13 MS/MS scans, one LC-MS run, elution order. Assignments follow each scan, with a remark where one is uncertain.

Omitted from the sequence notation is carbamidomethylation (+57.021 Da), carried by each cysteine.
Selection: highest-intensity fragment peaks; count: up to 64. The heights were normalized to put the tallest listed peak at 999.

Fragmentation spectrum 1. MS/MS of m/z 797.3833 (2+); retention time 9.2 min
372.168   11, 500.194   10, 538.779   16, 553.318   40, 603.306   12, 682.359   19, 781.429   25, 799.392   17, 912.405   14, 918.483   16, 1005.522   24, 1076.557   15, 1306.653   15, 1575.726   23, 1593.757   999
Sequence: SAETEASHVEHQIR (likely, 75%); alternatively SAETEASHVEHQLR (long shot, 20%)
Peaks accounted for, taking the likeliest candidate: 500.19: b5-H2O+ | 538.78: y9++ | 553.32: y4+ | 603.31: y10++ | 682.36: y5+ | 781.43: y6+ | 912.41: b9+ | 918.48: y7+ | 1005.52: y8+ | 1076.56: y9+ | 1306.65: y11+ | 1593.76: parent+

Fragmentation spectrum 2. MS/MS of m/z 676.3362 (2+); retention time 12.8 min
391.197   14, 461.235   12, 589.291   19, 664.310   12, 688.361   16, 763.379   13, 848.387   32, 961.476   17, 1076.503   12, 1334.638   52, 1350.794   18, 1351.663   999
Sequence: KFDLCVQQADK (very likely, 90%)
Monoisotopic mass: 1350.6602 Da | Backbone bonds with an ion: 6 of 10 | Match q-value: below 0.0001 | Residues whose order the peaks leave open: K1-F2, Q8-K11
Peaks accounted for: 391.20: b3+ | 461.24: y4+ | 589.29: y5+ | 664.31: b5+ | 688.36: y6+ | 763.38: b6+ | 848.39: y7+ | 961.48: y8+ | 1076.50: y9+ | 1351.66: parent+

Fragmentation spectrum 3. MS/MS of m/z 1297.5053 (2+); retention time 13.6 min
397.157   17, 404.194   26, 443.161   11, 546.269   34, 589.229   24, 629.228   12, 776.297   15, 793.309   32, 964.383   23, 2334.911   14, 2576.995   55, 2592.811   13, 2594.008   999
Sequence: QMEAEGFGNCTNQYECEAACPK (very likely, 90%)
Monoisotopic mass: 2592.9978 Da | Backbone bonds with an ion: 6 of 21 | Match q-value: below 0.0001 | Residues whose order the peaks leave open: Q1-M2, E3-E5, G6-F7, G8-N9, C10-E17, C20-K22
Peaks accounted for: 404.19: y3+ | 443.16: b4-NH3+ | 546.27: y5+ | 589.23: b5+ | 629.23: b6-NH3+ | 776.30: b7-NH3+ | 793.31: b7+ | 964.38: b9+ | 2334.91: y20+ | 2594.01: parent+

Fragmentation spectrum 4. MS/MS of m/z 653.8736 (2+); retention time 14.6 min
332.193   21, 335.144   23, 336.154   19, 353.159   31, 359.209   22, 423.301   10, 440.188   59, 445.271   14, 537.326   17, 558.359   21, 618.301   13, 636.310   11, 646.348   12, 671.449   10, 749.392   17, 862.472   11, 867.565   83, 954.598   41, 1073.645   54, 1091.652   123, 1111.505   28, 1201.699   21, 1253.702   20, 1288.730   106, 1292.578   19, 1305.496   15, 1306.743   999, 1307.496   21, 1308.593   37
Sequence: SQHSPVILIAGGK (near certain, 99%)
Monoisotopic mass: 1305.7405 Da | Backbone bonds with an ion: 7 of 12 | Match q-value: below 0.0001 | Residues whose order the peaks leave open: S1-Q2, P5-V6, A10-K13
Peaks accounted for: 332.19: y4+ | 335.14: b3-H2O+ | 353.16: b3+ | 440.19: b4+ | 445.27: y5+ | 537.33: y11-H2O++ | 558.36: y6+ | 618.30: b6-H2O+ | 636.31: b6+ | 671.45: y7+ | 749.39: b7+ | 862.47: b8+ | 867.57: y9+ | 954.60: y10+ | 1073.65: y11-H2O+ | 1091.65: y11+ | 1201.70: y12-H2O+ | 1306.74: parent+

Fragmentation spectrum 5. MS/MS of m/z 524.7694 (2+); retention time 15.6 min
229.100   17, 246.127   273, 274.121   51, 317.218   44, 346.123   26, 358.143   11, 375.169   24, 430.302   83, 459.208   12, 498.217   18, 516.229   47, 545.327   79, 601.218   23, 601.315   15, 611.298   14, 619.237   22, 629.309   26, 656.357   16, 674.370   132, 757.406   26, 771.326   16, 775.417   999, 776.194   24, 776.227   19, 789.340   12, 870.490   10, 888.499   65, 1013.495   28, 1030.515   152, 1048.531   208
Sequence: CITEDLGIK (near certain, 99%)
Monoisotopic mass: 1047.5270 Da | Backbone bonds with an ion: 7 of 8 | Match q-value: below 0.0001 | Residues whose order the peaks leave open: I8-K9
Peaks accounted for: 246.13: a2+ | 274.12: b2+ | 317.22: y3+ | 346.12: int. TED | 375.17: b3+ | 430.30: y4+ | 459.21: int. ITED | 545.33: y5+ | 619.24: b5+ | 656.36: y6-H2O+ | 674.37: y6+ | 757.41: y7-H2O+ | 771.33: b7-H2O+ | 775.42: y7+ | 789.34: b7+ | 870.49: y8-H2O+ | 888.50: y8+ | 1048.53: parent+

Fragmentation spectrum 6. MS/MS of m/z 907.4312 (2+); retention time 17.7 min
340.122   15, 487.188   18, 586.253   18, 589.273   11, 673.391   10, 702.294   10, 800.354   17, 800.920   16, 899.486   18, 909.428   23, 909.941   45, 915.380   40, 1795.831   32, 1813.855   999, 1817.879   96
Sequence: HDSFVDVDPEGNLELK (very likely, 90%)
Monoisotopic mass: 1812.8530 Da | Backbone bonds with an ion: 6 of 15 | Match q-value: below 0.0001 | Residues whose order the peaks leave open: H1-S3, D6-V7, P9-E10, G11-K16
Peaks accounted for: 340.12: b3+ | 487.19: b4+ | 586.25: b5+ | 673.39: y6+ | 800.35: b7+ | 899.49: y8+ | 915.38: b8+ | 1813.86: parent+

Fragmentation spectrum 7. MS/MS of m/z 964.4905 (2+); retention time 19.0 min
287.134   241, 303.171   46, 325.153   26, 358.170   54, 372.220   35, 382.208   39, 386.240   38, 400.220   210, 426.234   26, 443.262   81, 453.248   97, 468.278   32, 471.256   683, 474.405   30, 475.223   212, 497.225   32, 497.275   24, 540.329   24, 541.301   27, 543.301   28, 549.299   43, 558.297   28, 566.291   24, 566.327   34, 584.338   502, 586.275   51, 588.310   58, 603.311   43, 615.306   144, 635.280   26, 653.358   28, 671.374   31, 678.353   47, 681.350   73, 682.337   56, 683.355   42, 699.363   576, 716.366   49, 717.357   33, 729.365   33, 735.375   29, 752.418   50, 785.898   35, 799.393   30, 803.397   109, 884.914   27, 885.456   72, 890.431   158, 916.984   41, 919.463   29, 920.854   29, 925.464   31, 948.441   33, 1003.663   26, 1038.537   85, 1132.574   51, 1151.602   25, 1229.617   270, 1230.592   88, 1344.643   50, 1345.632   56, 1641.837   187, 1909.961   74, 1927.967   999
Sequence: SAQIALDPELSSQLGDAGR (near certain, 99%)
Monoisotopic mass: 1926.9647 Da | Backbone bonds with an ion: 13 of 18 | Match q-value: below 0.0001 | Residues whose order the peaks leave open: S1-A2, G15-R19
Peaks accounted for: 287.13: b3+ | 382.21: b4-H2O+ | 400.22: b4+ | 443.26: a5+ | 453.25: b5-H2O+ | 471.26: b5+ | 475.22: y5+ | 566.33: b6-H2O+ | 584.34: b6+ | 588.31: y6+ | 615.31: y12++ | 671.37: a7+ | 681.35: b7-H2O+ | 682.34: b7-NH3+ | 699.36: b7+ | 716.37: y7+ | 729.37: y14++ | 803.40: y8+ | 885.46: y17++ | 890.43: y9+ | 925.46: b9+ | 1038.54: b10+ | 1132.57: y11+ | 1229.62: y12+ | 1344.64: y13+ | 1641.84: y16+ | 1927.97: parent+

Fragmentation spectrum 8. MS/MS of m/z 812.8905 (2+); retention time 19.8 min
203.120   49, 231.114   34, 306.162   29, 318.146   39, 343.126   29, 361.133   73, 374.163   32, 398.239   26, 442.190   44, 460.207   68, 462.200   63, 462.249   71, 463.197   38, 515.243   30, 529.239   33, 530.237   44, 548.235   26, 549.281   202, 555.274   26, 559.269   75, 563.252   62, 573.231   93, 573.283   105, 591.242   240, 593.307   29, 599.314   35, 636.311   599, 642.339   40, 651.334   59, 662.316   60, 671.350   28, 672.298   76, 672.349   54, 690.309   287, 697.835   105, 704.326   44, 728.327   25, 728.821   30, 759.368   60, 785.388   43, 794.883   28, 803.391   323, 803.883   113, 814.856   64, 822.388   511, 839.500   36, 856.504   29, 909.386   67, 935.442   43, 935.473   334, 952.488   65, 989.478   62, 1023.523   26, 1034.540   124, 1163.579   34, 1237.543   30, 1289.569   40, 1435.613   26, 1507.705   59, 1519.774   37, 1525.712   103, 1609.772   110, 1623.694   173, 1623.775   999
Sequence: VMSGSEVLWSSGVMR (near certain, 99%)
Monoisotopic mass: 1623.7749 Da | Backbone bonds with an ion: 11 of 14 | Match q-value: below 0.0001 | Residues whose order the peaks leave open: G4-S5, G12-V13, M14-R15
Peaks accounted for: 203.12: a2+ | 231.11: b2+ | 306.16: y2+ | 318.15: b3+ | 361.13: int. SGSE | 462.20: b5+ | 462.25: y4+ | 549.28: y5+ | 573.23: b6-H2O+ | 573.28: y10-H2O++ | 591.24: b6+ | 636.31: y6+ | 662.32: a7+ | 672.30: b7-H2O+ | 690.31: b7+ | 697.84: y13++ | 785.39: b8-H2O+ | 803.39: b8+ | 803.88: parent-H2O++ | 822.39: y7+ | 935.47: y8+ | 989.48: b9+ | 1034.54: y9+ | 1163.58: y10+ | 1507.71: y14-H2O+ | 1525.71: y14+
Probable co-eluting peptide: NAVLNSAPYVAEFAR/2 at m/z 811.42, with 398.24: b4+ | 599.31: b6+ | 952.49: y8+ | 1023.52: y9+

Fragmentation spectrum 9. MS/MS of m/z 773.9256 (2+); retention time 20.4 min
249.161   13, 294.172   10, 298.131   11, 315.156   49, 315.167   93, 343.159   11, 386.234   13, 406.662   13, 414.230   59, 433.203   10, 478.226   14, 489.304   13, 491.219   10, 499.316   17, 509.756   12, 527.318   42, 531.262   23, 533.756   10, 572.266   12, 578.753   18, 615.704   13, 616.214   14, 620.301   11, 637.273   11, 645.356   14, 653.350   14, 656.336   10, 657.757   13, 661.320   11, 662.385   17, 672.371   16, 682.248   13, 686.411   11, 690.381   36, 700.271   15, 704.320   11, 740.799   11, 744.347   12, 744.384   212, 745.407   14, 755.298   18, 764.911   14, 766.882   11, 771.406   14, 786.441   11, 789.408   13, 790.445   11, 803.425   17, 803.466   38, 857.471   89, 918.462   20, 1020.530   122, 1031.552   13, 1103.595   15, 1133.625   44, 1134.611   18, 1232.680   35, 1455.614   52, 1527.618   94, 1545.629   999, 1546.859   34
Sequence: SNIVIYLPNESLGK (very likely, 90%)
Monoisotopic mass: 1545.8403 Da | Backbone bonds with an ion: 5 of 13 | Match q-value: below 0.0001 | Residues whose order the peaks leave open: S1-I3, P8-K14
Peaks accounted for: 315.17: b3+ | 386.23: y4-H2O+ | 414.23: b4+ | 489.30: int. IVIY | 527.32: b5+ | 662.39: a6+ | 672.37: b6-H2O+ | 690.38: b6+ | 744.38: y7+ | 764.91: parent-H2O++ | 786.44: b7-NH3+ | 803.47: b7+ | 857.47: y8+ | 1020.53: y9+ | 1133.63: y10+ | 1232.68: y11+

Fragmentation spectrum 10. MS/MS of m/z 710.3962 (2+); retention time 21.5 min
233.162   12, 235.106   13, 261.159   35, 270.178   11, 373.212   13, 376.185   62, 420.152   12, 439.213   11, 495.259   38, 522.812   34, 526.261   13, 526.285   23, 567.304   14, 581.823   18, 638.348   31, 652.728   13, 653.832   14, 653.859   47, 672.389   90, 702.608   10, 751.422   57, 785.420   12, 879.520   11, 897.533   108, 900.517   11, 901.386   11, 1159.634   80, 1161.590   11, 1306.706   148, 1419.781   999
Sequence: IFDFPKPSDLIK (very likely, 90%)
Monoisotopic mass: 1418.7810 Da | Backbone bonds with an ion: 5 of 11 | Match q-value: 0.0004 | Residues whose order the peaks leave open: P5-K6, P7-K12
Peaks accounted for: 233.16: a2+ | 261.16: b2+ | 376.19: b3+ | 522.81: y9++ | 526.29: int. PSDLI | 638.35: int. PKPSDL | 653.86: y11++ | 672.39: y6+ | 879.52: y8-H2O+ | 897.53: y8+ | 1159.63: y10+ | 1306.71: y11+ | 1419.78: parent+

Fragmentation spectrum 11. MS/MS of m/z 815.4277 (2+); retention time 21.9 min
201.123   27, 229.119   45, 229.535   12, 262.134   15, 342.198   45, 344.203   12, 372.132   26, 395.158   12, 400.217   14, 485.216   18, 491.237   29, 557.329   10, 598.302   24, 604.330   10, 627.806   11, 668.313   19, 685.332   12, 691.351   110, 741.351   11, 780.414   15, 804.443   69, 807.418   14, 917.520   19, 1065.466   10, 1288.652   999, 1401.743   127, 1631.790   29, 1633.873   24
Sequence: DIIPCNIISITQDK (near certain, 99%)
Monoisotopic mass: 1628.8444 Da | Backbone bonds with an ion: 7 of 13 | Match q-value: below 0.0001 | Residues whose order the peaks leave open: D1-I2, P4-N6, T11-K14
Peaks accounted for: 201.12: a2+ | 229.12: b2+ | 342.20: b3+ | 372.13: int. PCN | 485.22: int. IPCN | 491.24: y4+ | 598.30: int. PCNII | 604.33: y5+ | 685.33: int. PCNIIS | 691.35: y6+ | 804.44: y7+ | 917.52: y8+ | 1288.65: y11+ | 1401.74: y12+

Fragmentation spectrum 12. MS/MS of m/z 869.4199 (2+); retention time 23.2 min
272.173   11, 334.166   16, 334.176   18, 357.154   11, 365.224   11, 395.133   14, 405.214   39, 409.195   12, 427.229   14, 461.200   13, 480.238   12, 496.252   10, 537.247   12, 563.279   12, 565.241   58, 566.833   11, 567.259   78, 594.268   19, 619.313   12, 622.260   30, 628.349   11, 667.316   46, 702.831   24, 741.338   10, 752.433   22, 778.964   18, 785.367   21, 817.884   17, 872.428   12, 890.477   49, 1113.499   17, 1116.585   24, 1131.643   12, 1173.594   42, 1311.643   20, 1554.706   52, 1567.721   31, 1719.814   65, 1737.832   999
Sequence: LGYACGPEPLISAMMK (near certain, 99%)
Monoisotopic mass: 1736.8300 Da | Backbone bonds with an ion: 9 of 15 | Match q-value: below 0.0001 | Residues whose order the peaks leave open: L1-G2, P7-E8, P9-I11, M14-K16
Peaks accounted for: 334.18: b3+ | 395.13: int. YAC | 405.21: b4+ | 409.20: y3+ | 480.24: y4+ | 537.25: a5+ | 565.24: b5+ | 567.26: y5+ | 594.27: a6+ | 622.26: b6+ | 667.32: y12++ | 702.83: y13++ | 890.48: y8+ | 1116.59: y10+ | 1173.59: y11+ | 1311.64: b13-H2O+ | 1567.72: y14+ | 1737.83: parent+

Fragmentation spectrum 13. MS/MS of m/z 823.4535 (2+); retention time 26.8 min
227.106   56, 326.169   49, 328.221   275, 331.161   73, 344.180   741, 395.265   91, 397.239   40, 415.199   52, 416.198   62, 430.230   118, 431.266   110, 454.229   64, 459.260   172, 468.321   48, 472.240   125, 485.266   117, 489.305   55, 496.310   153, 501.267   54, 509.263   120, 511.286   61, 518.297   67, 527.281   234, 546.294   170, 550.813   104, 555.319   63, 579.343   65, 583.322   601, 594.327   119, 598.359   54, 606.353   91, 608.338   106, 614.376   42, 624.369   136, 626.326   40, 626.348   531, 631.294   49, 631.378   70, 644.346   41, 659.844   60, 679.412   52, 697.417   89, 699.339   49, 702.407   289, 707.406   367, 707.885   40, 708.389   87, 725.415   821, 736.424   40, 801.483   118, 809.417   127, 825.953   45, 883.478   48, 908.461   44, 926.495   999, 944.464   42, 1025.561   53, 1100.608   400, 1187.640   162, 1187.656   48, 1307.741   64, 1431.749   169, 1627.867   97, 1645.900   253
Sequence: TLLMSPAMVAAAALTGK (near certain, 99%)
Monoisotopic mass: 1644.8943 Da | Backbone bonds with an ion: 8 of 16 | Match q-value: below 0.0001 | Residues whose order the peaks leave open: T1-L2, P6-M8, A13-K17
Peaks accounted for: 328.22: b3+ | 431.27: a4+ | 459.26: b4+ | 489.31: y5+ | 518.30: a5+ | 546.29: b5+ | 550.81: y12++ | 594.33: y13++ | 631.38: y7+ | 659.84: y14++ | 702.41: y8+ | 707.89: y15-NH3++ | 801.48: y9+ | 926.50: b9-H2O+ | 1100.61: y12+ | 1187.64: y13+ | 1431.75: y15+ | 1645.90: parent+

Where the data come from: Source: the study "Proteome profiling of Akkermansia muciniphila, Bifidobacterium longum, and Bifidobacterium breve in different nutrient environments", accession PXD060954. The sample was obtained from Akkermansia muciniphila ATCC BAA-835. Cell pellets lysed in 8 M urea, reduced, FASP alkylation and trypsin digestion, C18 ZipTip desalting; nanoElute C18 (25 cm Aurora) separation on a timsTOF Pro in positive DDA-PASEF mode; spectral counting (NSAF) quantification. Sample details: strain: ATCC BAA-835; treatment: monoculture; medium: BHI base medium; material: cell pellet; time: 24 h. Proteolysis: trypsin. The experiment used timsTOF Pro as its mass spectrometer.